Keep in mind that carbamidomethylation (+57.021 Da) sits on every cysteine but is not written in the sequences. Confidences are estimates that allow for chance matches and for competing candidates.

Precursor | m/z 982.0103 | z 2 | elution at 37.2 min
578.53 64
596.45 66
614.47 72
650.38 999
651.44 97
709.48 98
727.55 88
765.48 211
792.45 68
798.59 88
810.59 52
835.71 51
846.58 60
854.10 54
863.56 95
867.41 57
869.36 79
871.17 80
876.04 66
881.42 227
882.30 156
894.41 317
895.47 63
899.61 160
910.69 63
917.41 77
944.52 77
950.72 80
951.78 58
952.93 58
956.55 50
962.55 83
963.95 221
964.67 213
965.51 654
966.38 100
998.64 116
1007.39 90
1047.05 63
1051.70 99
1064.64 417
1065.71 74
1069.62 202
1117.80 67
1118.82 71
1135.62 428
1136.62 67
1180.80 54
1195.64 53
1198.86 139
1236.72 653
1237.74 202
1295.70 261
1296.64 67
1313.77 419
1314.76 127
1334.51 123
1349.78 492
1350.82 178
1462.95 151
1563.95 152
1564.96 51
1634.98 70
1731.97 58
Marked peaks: 650.38 -> y6, 965.51 -> y9, 1236.72 -> y12, 1349.78 -> y13, 1135.62 -> y11, 1313.77 -> b13, 1064.64 -> y10, 894.41 -> y8, 1295.70 -> b13-H2O, 765.48 -> y7, 1069.62 -> b11, 1237.74 -> y12 M+1, 1350.82 -> y13 M+1, 899.61 -> b9, 1563.95 -> y15, 1462.95 -> y14, 1198.86 -> b12, 1314.76 -> b13 M+1, 998.64 -> b10, 966.38 -> y9 M+1, 1051.70 -> b11-H2O, 709.48 -> b7-H2O, 651.44 -> y6 M+1, 727.55 -> b7, 1065.71 -> y10 M+1, 614.47 -> b6, 1634.98 -> y16, 1136.62 -> y11 M+1, 1296.64 -> b13-H2O M+1, 596.45 -> b6-H2O, 895.47 -> y8 M+1, 1731.97 -> b17, 1180.80 -> b12-H2O, 810.59 -> b8-H2O, 1564.96 -> y15 M+1
Best hit: EAKATILTAVAEDPTGYGR, probability 99%
Modifications: none | Precursor mass error: +0.1 ppm | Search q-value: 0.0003 | Stretches of unproven order: E1-K3, P14-Y17, G18-R19

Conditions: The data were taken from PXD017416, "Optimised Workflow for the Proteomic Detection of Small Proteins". The sample originates from Bacillus subtilis subsp. subtilis str. 168. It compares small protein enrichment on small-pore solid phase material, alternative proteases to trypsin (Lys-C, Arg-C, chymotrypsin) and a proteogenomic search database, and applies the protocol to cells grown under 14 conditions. The sample: strain: 168 trp+; material: cells (intracellular proteins); extract: Arg-C digest; method: LTQ Orbitrap Elite, CID. The peptides come from proteins digested with trypsin. Fragmentation | CID. Low-resolution MS/MS; allow 0.5 m/z on fragment masses.